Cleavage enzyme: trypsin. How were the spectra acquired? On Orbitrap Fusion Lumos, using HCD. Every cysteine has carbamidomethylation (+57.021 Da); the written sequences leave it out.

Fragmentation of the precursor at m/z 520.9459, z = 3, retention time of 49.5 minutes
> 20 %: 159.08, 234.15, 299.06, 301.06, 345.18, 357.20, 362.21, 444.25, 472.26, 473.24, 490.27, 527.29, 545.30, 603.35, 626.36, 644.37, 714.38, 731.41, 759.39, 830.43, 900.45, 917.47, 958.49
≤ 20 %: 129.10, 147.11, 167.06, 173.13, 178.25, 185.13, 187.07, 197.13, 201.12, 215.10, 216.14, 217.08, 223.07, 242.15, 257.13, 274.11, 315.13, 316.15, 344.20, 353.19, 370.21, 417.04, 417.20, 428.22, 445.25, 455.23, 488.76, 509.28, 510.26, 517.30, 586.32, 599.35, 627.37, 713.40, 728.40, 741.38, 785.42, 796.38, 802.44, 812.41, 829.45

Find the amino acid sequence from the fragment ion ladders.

Precursor m/z 520.9459 at 3+ works out to 1559.816 Da neutral mass.

y series, C-terminal end first, starting from the mass of water plus a proton (19.018):
y1 147.11: +128.09 = K
y2 234.15: +87.04 = S
y3 362.21: +128.06 = Q
y4 490.27: +128.06 = Q
y5 603.35: +113.08 = L/I
y6 731.41: +128.06 = Q
y7 802.44: +71.03 = A
y8 917.47: +115.03 = perhaps D
What remains between the final y ion and the whole peptide (MH+)? 643.35 = a gap, not read here

The b series is read from the N-terminus and starts from a proton (1.007):
b2 216.14: +215.13 = perhaps K + S (order unknown)
b3 345.18: +129.04 = E
b4 444.25: +99.07 = V
b5 545.30: +101.05 = T
b6 644.37: +99.07 = V
b7 759.39: +115.02 = perhaps D
b8 830.43: +71.04 = A
b9 958.49: +128.06 = Q

That gives [gap 215.13]EVTV[gap 115.02]AQLQQSK; these steps do not settle the rest. I and L are not distinguished.

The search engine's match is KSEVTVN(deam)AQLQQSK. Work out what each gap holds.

The gap of 215.13 is KS, calculated 215.127.
The gap of 115.02 is N(deam), calculated 115.027.
Calculated mass 1559.816 Da; observed 1559.816 Da.

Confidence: very high
Fragment assignments: 147.11 [y1] | 234.15 [y2] | 362.21 [y3] | 490.27 [y4] | 603.35 [y5] | 731.41 [y6] | 802.44 [y7] | 917.47 [y8] | 216.14 [b2] | 345.18 [b3] | 444.25 [b4] | 545.30 [b5] | 644.37 [b6] | 759.39 [b7] | 830.43 [b8] | 958.49 [b9] | 129.10 [y1-18] | 344.20 [y3-18] | 472.26 [y4-18] | 473.24 [y4-17] | 586.32 [y5-17] | 713.40 [y6-18] | 714.38 [y6-17] | 357.20 [y6-18^2] | 785.42 [y7-17] | 900.45 [y8-17] | 527.29 [b5-18] | 626.36 [b6-18] | 741.38 [b7-18] | 812.41 [b8-18] | 517.30 [a5] | 159.08 [int. N(deam)A-28] | 173.13 [int. VT-28] | 187.07 [int. N(deam)A] | 201.12 [int. VT] | 215.10 [int. VN(deam)] | 217.08 [int. SE] | 242.15 [int. QL] | 257.13 [int. QQ] | 315.13 [int. N(deam)AQ] | 316.15 [int. SEV] | 370.21 [int. QLQ] | 417.20 [int. SEVT] | 428.22 [int. N(deam)AQL]